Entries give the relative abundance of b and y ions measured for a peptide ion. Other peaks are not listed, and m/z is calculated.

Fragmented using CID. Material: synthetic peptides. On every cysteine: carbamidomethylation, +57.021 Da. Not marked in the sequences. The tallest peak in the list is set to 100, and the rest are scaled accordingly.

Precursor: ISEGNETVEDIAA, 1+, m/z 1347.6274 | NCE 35
[
- 630.273; 4 [b6]
- 718.362; 2 [y7]
- 830.389; 11 [b8]
- 959.432; 8 [b9]
- 961.447; 6 [y9]
- 1018.469; 2 [y10]
- 1074.459; 50 [b10]
- 1147.511; 5 [y11]
- 1187.543; 100 [b11]
- 1234.543; 2 [y12]
- 1258.580; 71 [b12]
]

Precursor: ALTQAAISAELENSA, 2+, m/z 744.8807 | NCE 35
[
- 291.130; 2 [y3]
- 414.235; 2 [b4]
- 420.173; 2 [y4]
- 485.272; 6 [b5]
- 533.257; 14 [y5]
- 556.309; 17 [b6]
- 662.299; 23 [y6]
- 669.393; 79 [b7]
- 733.336; 6 [y7]
- 756.425; 4 [b8]
- 820.368; 100 [y8]
- 827.462; 21 [b9]
- 933.452; 18 [y9]
- 956.505; 15 [b10]
- 1004.490; 7 [y10]
- 1069.589; 8 [b11]
- 1075.527; 3 [y11]
- 1198.631; 9 [b12]
- 1203.585; 3 [y12]
- 1312.674; 2 [b13]
]

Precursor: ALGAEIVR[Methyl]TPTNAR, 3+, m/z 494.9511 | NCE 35
[
- 185.128; 11 [b2]
- 242.150; 2 [b3]
- 279.653; 2 [y5 2+]
- 313.187; 3 [b4]
- 412.753; 7 [b8 2+]
- 415.236; 5 [y7 2+]
- 442.230; 2 [b5]
- 461.247; 1 [y4]
- 463.277; 8 [b9 2+]
- 464.770; 12 [y8 2+]
- 521.312; 8 [y9 2+]
- 555.314; 3 [b6]
- 558.299; 5 [y5]
- 585.833; 10 [y10 2+]
- 621.352; 4 [y11 2+]
- 649.862; 100 [y12 2+]
- 654.382; 3 [b7]
- 659.347; 3 [y6]
- 706.404; 1 [y13 2+]
]